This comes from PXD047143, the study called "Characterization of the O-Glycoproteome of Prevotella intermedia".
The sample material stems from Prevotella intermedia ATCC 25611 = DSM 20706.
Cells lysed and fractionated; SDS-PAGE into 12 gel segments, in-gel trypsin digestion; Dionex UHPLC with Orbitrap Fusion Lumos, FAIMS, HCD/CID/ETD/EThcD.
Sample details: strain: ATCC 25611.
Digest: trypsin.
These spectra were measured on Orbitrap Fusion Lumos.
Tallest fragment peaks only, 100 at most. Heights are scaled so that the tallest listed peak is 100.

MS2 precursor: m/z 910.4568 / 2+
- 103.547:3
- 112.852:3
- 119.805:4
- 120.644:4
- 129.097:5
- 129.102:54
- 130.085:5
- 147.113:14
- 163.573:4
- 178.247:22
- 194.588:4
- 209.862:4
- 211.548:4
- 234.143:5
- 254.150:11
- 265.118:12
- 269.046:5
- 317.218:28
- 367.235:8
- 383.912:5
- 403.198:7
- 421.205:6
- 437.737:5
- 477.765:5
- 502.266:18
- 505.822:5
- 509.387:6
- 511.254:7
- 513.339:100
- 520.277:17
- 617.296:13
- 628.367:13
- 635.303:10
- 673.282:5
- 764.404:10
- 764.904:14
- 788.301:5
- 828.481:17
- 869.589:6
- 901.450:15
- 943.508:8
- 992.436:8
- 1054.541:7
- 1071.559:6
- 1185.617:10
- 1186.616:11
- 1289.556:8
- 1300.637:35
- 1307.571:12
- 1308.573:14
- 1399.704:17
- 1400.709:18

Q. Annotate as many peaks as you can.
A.
- 147.113: y1 +K
- 317.218: y3 +GI
- 513.339: y5 +PV
- 628.367: y6 +D
- 828.481: y8 +SI
- 943.508: y9 +D
- 1071.559: y10 +Q
- 1185.617: y11 +N
- 1300.637: y12 +D
- 1399.704: y13 +V
- 764.404: y14++ +K
- 421.205: b3 +EYK
- 520.277: b4 +V
- 635.303: b5 +D
- 992.436: b8 +NQD
- 1307.571: b11 +SID
- 129.102: y1-H2O
- 130.085: y1-NH3
- 1054.541: y10-NH3
- 403.198: b3-H2O
- 502.266: b4-H2O
- 617.296: b5-H2O
- 1289.556: b11-H2O
- 265.118: a2
- 901.450: precursor-H2O++
- 254.150: internal PVG
- 367.235: internal PVGI
- 764.904: y14++ 13C
- 1186.616: y11 13C
- 1308.573: b11 13C
- 1400.709: y13 13C

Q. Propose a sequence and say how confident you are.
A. EYKVDNQDSIDPVGIK
Estimated probability: 0.99

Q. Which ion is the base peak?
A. The m/z 513.339 peak is y5, meaning the last 5 residues (PVGIK), charge 1+.

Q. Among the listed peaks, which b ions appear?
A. b3, b4, b5, b8 and b11.

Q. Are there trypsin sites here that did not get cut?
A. The peptide has 1, after K3.